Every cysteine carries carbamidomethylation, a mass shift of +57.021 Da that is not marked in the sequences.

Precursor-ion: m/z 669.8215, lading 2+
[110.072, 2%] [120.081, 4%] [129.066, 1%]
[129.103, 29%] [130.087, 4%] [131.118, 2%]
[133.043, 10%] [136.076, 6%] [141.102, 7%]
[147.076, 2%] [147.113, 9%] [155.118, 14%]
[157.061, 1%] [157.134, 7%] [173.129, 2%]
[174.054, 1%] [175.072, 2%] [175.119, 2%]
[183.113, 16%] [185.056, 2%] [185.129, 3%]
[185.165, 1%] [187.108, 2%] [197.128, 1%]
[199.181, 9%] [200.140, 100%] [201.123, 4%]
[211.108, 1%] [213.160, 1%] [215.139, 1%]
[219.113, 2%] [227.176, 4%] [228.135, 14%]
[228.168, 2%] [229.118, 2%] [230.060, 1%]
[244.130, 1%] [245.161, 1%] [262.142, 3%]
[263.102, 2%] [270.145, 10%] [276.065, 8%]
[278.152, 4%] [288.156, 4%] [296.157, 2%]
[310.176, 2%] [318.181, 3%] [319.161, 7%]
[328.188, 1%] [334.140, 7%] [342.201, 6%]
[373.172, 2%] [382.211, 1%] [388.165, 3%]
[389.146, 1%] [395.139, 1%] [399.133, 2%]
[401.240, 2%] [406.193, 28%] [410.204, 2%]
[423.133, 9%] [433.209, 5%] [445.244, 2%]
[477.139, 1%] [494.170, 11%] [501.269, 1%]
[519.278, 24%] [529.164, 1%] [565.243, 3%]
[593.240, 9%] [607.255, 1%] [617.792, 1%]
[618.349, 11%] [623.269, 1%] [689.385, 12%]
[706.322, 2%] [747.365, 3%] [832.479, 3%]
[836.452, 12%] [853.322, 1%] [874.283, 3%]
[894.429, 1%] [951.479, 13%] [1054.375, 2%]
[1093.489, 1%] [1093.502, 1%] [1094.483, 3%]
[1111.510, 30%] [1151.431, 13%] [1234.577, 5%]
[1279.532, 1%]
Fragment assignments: 147.113 = y1; 262.142 = y2; 319.161 = y3; 406.193 = y4; 519.278 = y5; 618.349 = y6; 689.385 = y7; 836.452 = y8; 951.479 = y9; 1111.510 = y10; 228.135 = b2; 388.165 = b3; 129.103 = y1-H2O; 130.087 = y1-NH3; 244.130 = y2-H2O; 501.269 = y5-H2O; 1093.502 = y10-H2O; 1094.483 = y10-NH3; 211.108 = b2-NH3; 200.140 = a2; 173.129 = internal IS-CO; 183.113 = internal IS-H2O; 185.165 = internal VI-CO; 201.123 = internal IS; 213.160 = internal VI; 219.113 = internal FA; 263.102 = internal DF; 276.065 = internal CD; 318.181 = internal FAV; 334.140 = internal DFA; 373.172 = internal ISGD; 423.133 = internal CDF; 433.209 = internal DFAV; 494.170 = internal CDFA; 120.081 = Imm-F; 133.043 = Imm-C(cam)
Best candidate: NICDFAVISGDK (99%)
Modified residues: only the fixed ones | Theoretical neutral mass: 1337.6286 Da | Error: -0.1 ppm | Matched intensity: 70% | Bond coverage: 10 of 11 | Observed mass: 1337.628 Da

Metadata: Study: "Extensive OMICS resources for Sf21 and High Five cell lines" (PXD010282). Organisms in this study: Spodoptera frugiperda and Trichoplusia ni. Conditions of this sample: strain: Sf21; material: cells; extract: tryptic peptides, high pH reversed-phase prefractionated; method: MaxQuant Andromeda peak list, HCD FTMS. The sample was digested using trypsin. Fragment m/z values are singly charged equivalents where a charge could be assigned, and as recorded otherwise.